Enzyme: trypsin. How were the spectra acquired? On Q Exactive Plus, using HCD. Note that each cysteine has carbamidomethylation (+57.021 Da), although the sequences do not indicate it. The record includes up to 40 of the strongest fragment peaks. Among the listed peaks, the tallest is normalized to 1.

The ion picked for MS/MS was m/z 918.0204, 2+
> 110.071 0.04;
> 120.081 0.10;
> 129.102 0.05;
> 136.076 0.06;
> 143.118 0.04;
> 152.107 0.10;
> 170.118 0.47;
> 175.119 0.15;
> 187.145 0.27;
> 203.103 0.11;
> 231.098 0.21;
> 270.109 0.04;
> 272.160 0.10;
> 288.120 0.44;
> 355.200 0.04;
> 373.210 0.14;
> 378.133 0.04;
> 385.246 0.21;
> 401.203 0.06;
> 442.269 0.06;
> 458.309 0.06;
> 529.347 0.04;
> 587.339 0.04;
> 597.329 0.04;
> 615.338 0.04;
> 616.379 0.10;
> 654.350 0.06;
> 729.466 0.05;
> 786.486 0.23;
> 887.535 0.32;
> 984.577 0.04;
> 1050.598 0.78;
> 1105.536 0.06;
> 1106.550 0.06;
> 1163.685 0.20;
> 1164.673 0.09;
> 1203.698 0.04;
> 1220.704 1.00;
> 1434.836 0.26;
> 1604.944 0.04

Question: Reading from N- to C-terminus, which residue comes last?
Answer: Arginine (R).

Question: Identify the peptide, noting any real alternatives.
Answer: TEGLK[hydroxyisobutyryl]GIYTGLSAGLLR [highly likely, 90%]

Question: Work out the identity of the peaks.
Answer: 175.119 -> y1, 458.309 -> y4, 529.347 -> y5, 616.379 -> y6, 729.466 -> y7, 786.486 -> y8, 887.535 -> y9, 1050.598 -> y10, 1163.685 -> y11, 1220.704 -> y12, 1434.836 -> y13, 1604.944 -> y15, 231.098 -> b2, 288.120 -> b3, 401.203 -> b4, 615.338 -> b5, 270.109 -> b3-18, 597.329 -> b5-18, 654.350 -> b6-18, 203.103 -> a2, 373.210 -> a4, 587.339 -> a5, 272.160 -> internal K[hydroxyisobutyryl]G, 385.246 -> internal GLK[hydroxyisobutyryl], 442.269 -> internal GLK[hydroxyisobutyryl]G, 136.076 -> Y immonium

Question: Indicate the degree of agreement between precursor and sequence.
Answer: The theoretical value, m/z 918.0173, yields a relative error of +3.4 ppm.

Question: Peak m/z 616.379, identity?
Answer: m/z 616.379, ion y6, the last 6 residues (SAGLLR), charge 1+.